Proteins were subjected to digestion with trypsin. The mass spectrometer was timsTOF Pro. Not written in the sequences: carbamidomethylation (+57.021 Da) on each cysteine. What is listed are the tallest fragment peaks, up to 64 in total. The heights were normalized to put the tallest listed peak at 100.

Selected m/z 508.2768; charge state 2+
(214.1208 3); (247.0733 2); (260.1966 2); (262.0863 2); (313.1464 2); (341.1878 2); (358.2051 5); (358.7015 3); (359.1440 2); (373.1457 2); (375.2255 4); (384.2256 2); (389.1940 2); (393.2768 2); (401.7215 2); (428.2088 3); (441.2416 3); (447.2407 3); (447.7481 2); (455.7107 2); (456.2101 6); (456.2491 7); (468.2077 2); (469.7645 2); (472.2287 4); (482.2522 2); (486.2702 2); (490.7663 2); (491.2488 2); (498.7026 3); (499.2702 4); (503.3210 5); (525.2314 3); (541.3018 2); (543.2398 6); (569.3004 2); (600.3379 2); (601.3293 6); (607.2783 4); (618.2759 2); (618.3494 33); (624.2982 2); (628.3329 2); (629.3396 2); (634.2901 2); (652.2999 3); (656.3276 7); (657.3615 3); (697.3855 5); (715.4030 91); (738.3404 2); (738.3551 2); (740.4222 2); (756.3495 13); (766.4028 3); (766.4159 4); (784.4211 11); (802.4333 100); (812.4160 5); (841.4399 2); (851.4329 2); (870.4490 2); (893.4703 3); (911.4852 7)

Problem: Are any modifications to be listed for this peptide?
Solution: Yes, it carries deamidation on N5.

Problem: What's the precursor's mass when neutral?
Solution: 1014.539 Da; that is (m/z − 1.00728) times 2.

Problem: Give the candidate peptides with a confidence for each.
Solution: NVSPN(+0.98)KDIK (0.99)

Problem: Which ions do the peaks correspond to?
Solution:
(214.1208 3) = b(2); (247.0733 2) = unknown; (260.1966 2) = y(2); (262.0863 2) = unknown; (313.1464 2) = unknown; (341.1878 2) = unknown; (358.2051 5) = y(6)(2+); (358.7015 3) = unknown; (359.1440 2) = unknown; (373.1457 2) = unknown; (375.2255 4) = y(3); (384.2256 2) = unknown; (389.1940 2) = unknown; (393.2768 2) = unknown; (401.7215 2) = y(7)(2+); (428.2088 3) = unknown; (441.2416 3) = unknown; (447.2407 3) = unknown; (447.7481 2) = unknown; (455.7107 2) = unknown; (456.2101 6) = int(PN(+0.98)KD); (456.2491 7) = unknown; (468.2077 2) = unknown; (469.7645 2) = unknown; (472.2287 4) = unknown; (482.2522 2) = unknown; (486.2702 2) = unknown; (490.7663 2) = unknown; (491.2488 2) = unknown; (498.7026 3) = unknown; (499.2702 4) = parent-18(2+); (503.3210 5) = y(4); (525.2314 3) = unknown; (541.3018 2) = unknown; (543.2398 6) = unknown; (569.3004 2) = unknown; (600.3379 2) = y(5)-18; (601.3293 6) = unknown; (607.2783 4) = unknown; (618.2759 2) = unknown; (618.3494 33) = y(5); (624.2982 2) = b(6)-17; (628.3329 2) = unknown; (629.3396 2) = unknown; (634.2901 2) = unknown; (652.2999 3) = unknown; (656.3276 7) = unknown; (657.3615 3) = unknown; (697.3855 5) = y(6)-18; (715.4030 91) = y(6); (738.3404 2) = b(7)-18; (738.3551 2) = unknown; (740.4222 2) = unknown; (756.3495 13) = b(7); (766.4028 3) = unknown; (766.4159 4) = unknown; (784.4211 11) = y(7)-18; (802.4333 100) = y(7); (812.4160 5) = unknown; (841.4399 2) = unknown; (851.4329 2) = b(8)-18; (870.4490 2) = unknown; (893.4703 3) = unknown; (911.4852 7) = unknown

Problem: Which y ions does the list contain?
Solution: y2, y3, y4, y5, y6 and y7.